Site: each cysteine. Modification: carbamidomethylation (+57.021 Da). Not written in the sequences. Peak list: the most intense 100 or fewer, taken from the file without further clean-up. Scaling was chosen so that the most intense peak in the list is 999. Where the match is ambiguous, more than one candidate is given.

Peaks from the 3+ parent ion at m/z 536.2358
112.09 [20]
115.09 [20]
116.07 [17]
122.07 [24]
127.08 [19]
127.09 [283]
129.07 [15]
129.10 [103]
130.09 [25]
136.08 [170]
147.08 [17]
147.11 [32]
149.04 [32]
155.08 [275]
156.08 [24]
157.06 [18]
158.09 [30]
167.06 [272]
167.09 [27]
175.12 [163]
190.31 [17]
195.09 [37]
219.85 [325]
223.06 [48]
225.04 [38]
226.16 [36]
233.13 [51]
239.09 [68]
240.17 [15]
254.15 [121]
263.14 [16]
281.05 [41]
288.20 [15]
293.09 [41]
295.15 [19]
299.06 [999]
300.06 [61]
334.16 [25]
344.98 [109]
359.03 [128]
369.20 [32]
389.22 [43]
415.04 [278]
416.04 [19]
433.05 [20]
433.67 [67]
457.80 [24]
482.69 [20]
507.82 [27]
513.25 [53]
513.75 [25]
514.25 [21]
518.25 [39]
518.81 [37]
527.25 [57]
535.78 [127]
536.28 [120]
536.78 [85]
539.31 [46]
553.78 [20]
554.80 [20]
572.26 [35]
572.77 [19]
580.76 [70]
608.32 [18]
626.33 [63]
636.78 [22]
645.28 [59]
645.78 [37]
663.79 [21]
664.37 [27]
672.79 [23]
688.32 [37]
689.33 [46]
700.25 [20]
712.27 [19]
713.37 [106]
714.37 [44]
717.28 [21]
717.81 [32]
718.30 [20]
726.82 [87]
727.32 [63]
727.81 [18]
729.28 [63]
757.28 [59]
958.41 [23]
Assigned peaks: 175.12 = y1+ +R; 369.20 = y3+ +GH; 539.31 = y5+ +GL; 626.33 = y6+ +S; 713.37 = y7+ +S; 645.28 = y13++; 726.82 = y14++ +Y; 155.08 = b2+ +GP; 700.25 = b7+; 757.28 = b8+ +G; 158.09 = y1-NH3+; 295.15 = y2-NH3+; 608.32 = y6-H2O+; 636.78 = y13-NH3++; 717.81 = y14-H2O++; 127.09 = a2+; 729.28 = a8+; 112.09 = imm(R-NH3); 136.08 = imm(Y); 645.78 = y13++ iso1; 714.37 = y7+ iso1; 718.30 = y14-H2O++ iso1; 727.32 = y14++ iso1; 727.81 = y14++ iso2
First choice: GPYESGSGHSSGLGHR with a sodium ion in place of a proton (+21.982 Da) (unlocalised)
Match confidence: strong
Source protein: Hornerin (HRNR, Q86YZ3) | Protein's organism: Homo sapiens

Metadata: Sampled organism(s): Plasmodium falciparum 3D7. The proteins underwent trypsin digestion. Instrument: Q Exactive HF, HCD.